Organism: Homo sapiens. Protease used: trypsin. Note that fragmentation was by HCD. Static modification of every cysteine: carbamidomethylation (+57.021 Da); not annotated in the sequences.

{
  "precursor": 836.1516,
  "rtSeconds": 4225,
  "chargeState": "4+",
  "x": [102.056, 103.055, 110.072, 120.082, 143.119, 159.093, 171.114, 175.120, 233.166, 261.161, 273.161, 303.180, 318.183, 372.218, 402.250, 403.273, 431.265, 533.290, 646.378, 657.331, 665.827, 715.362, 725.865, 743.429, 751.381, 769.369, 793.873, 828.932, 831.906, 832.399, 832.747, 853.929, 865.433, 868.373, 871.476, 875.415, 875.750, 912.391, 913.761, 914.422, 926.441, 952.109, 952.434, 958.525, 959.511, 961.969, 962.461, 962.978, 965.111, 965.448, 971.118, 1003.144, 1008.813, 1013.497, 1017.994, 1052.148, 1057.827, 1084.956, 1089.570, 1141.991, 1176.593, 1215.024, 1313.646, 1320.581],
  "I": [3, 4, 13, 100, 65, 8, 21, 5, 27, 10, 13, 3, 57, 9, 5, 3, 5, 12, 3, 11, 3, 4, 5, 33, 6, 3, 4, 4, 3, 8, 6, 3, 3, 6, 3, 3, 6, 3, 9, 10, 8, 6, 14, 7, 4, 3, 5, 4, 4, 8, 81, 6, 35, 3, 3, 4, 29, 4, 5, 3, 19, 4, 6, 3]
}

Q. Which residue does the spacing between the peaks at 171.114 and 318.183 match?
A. The interval measures 147.069 and matches phenylalanine (F), residue mass 147.068.

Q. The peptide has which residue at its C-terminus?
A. Arginine (R)

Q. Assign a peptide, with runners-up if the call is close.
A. GIFLGDDEWRETAWGASHHSMSQPIMVQR
How sure: 99%

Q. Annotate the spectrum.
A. 175.120 (y1) | 303.180 (y2) | 402.250 (y3) | 533.290 (y4) | 646.378 (y5) | 743.429 (y6) | 372.218 (y6 2+) | 871.476 (y7) | 958.525 (y8) | 1089.570 (y9) | 1176.593 (y10) | 1313.646 (y11) | 657.331 (y11 2+) | 725.865 (y12 2+) | 769.369 (y13 2+) | 926.441 (y16 2+) | 961.969 (y17 2+) | 832.399 (y21 3+) | 875.415 (y22 3+) | 913.761 (y23 3+) | 952.109 (y24 3+) | 971.118 (y25 3+) | 1008.813 (y26 3+) | 1057.827 (y27 3+) | 171.114 (b2) | 318.183 (b3) | 431.265 (b4) | 143.119 (a2) | 403.273 (a4) | 831.906 (prec-NH3 4+) | 233.166 (int. IF-CO) | 261.161 (int. IF) | 102.056 (immonium E) | 110.072 (immonium H) | 120.082 (immonium F) | 159.093 (immonium W) | 875.750 (y22 3+ M+1)

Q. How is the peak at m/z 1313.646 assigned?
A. Assignment for m/z 1313.646: y11, i.e. the last 11 residues (HSMSQPIMVQR), charge 1+.

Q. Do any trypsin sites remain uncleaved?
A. 1, located after R10.

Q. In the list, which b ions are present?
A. b2, b3 and b4.